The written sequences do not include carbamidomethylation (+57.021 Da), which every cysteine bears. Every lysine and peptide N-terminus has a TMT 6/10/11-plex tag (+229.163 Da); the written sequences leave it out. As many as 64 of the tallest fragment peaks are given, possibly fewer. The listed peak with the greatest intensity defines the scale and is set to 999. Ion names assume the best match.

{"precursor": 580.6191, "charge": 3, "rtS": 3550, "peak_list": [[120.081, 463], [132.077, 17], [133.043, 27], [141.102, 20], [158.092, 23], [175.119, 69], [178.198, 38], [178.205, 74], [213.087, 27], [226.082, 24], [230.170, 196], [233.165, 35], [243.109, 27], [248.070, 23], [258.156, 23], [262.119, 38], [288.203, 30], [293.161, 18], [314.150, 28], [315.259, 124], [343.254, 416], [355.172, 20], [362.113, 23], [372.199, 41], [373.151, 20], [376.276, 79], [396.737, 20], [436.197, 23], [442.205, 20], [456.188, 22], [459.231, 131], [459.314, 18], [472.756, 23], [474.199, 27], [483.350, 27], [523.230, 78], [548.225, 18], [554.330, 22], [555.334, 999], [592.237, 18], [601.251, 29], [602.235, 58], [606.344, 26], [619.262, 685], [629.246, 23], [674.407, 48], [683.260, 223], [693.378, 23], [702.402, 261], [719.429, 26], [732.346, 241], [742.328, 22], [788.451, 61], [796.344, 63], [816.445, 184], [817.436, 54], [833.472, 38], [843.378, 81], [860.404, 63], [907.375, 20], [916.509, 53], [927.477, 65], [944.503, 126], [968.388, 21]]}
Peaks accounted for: 555.334 b3; 619.262 y5-64; 120.081 imm F; 343.254 b1; 702.402 b4; 732.346 y6-64; 683.260 y5; 230.170 whole tag; 816.445 b5; 459.231 y4-64; 944.503 b6; 315.259 a1; 523.230 y4; 175.119 y1; 927.477 b6-17; 860.404 y7-64; 796.344 y6; 788.451 a5; 916.509 a6; 674.407 a4; 372.199 y3-64; 262.119 y4^2; 474.199 int(PDFN); 243.109 int(NQ); 213.087 int(PD); 133.043 imm C(cam); 248.070 int(CS); 362.113 int(CSN); 258.156 y2-64; 158.092 y1-17; 436.197 y3; 907.375 y7-17
Peptide: LPDFNQICSNM(+15.99)R
Estimated probability: 99%
Formula: C70[13C]4H119N20[15N]O23S2 | Theoretical neutral mass: 1738.8334 Da | Matched intensity: 83% | Backbone bonds with an ion: 9 of 11 | From protein: Mitochondrial-processing peptidase subunit beta (Pmpcb, Q9CXT8) | Residues: 474-485 | Neutral mass: 1738.835 Da | Order not shown by the fragments: P2-D3, N10-M11

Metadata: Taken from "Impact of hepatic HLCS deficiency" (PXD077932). The sample derives from Mus musculus. Experimental condition: run type: fraction series; material: liver; genotype: Hlcs floxed; time: 24 h fasted; tmt mix: eGFP-injected control and iCre-injected Hlcs liver knockout; fraction: 8. Protease: trypsin. How were the spectra acquired? On Orbitrap Fusion Lumos, using HCD.